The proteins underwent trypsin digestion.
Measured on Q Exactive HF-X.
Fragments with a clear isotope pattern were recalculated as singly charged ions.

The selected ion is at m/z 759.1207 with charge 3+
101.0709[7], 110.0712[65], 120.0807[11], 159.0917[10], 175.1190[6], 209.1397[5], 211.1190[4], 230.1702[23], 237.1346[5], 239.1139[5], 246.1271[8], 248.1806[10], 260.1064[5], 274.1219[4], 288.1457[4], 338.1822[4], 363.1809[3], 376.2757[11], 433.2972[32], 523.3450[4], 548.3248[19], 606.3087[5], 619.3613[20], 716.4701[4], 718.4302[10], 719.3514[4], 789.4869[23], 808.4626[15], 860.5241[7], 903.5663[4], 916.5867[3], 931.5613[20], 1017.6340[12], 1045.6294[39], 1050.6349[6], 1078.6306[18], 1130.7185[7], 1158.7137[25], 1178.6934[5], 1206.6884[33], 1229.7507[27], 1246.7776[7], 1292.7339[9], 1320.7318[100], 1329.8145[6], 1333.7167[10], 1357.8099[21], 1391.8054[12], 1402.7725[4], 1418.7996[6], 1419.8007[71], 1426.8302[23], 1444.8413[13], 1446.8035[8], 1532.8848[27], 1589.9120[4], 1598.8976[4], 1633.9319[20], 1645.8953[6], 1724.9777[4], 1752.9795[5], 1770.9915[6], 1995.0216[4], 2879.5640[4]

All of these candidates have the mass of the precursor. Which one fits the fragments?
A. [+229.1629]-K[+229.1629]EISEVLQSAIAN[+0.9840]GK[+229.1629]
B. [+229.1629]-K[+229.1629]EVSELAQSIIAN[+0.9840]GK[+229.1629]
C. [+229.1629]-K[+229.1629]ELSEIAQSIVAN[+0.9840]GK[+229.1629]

[+229.1629]-K[+229.1629]ELSEIAQSIVAN[+0.9840]GK[+229.1629] (C). Ion types: b and y; matched: 8 for A, 5 for B and 13 for C.

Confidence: 99%
Ion assignments:
101.0709,immonium Q
230.1702,tag ion
376.2757,y1
433.2972,y2
548.3248,y3
619.3613,y4
716.4701,b2
718.4302,y5
916.5867,b4
1017.6340,a5
1045.6294,b5
1130.7185,a6
1158.7137,b6
1229.7507,b7
1329.8145,a8
1357.8099,b8
1426.8302,b9-H2O
1444.8413,b9
1446.8035,y12